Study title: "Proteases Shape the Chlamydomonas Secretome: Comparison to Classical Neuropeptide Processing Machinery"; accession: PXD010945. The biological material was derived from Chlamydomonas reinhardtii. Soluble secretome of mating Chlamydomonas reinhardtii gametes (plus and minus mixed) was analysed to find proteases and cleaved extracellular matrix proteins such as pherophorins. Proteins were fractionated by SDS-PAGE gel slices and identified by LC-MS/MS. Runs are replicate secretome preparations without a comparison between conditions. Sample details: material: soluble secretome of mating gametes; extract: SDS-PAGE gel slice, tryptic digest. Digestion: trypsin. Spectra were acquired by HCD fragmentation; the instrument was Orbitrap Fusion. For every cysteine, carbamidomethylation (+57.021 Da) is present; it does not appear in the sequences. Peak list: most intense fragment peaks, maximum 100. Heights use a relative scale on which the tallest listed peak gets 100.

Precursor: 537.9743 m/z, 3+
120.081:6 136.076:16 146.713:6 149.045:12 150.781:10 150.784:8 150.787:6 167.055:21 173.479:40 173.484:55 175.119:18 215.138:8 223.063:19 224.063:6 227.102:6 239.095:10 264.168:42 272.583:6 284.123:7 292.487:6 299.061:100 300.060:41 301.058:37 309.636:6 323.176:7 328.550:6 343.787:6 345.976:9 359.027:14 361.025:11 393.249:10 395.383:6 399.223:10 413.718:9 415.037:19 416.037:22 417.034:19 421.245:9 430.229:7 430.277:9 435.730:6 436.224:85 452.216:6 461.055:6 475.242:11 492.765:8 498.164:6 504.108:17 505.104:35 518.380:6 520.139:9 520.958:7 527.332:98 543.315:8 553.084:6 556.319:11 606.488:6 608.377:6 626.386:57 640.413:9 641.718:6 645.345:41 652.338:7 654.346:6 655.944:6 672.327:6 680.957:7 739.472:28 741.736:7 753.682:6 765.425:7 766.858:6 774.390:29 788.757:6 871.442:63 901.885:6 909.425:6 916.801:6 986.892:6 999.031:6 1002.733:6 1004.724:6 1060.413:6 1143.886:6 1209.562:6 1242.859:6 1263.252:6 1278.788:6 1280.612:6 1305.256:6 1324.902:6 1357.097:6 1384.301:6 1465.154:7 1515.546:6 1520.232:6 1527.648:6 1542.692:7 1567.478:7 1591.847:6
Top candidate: ITTNIEATQIPAALR
ID confidence: high
Modifications: none | Molecular formula: C70H122N20O23 | Matched intensity: 14% | Bond coverage: 7 of 14 | Protein match: ribose-phosphate diphosphokinase (CHLRE_09g394550v5, A0A2K3DD97) | Protein positions: 18-32 | Organism: Chlamydomonas reinhardtii | Precursor neutral mass: 1610.901 Da | Order not shown by the fragments: I1-T2, T3-N4, E6-Q9, A12-L14
Peak labels:
- y1, 175.119
- y4, 430.277
- y5, 527.332
- y5(2+), 264.168
- y6, 640.413
- b2, 215.138
- b4, 430.229
- b5, 543.315
- b6-H2O, 654.346
Likely also present: KGDLLVLPEGIYHR, 3+, precursor 537.31. Ions: y3 475.242, b6 626.386, y5 645.345, b7 739.472, y6 774.390, y7 871.442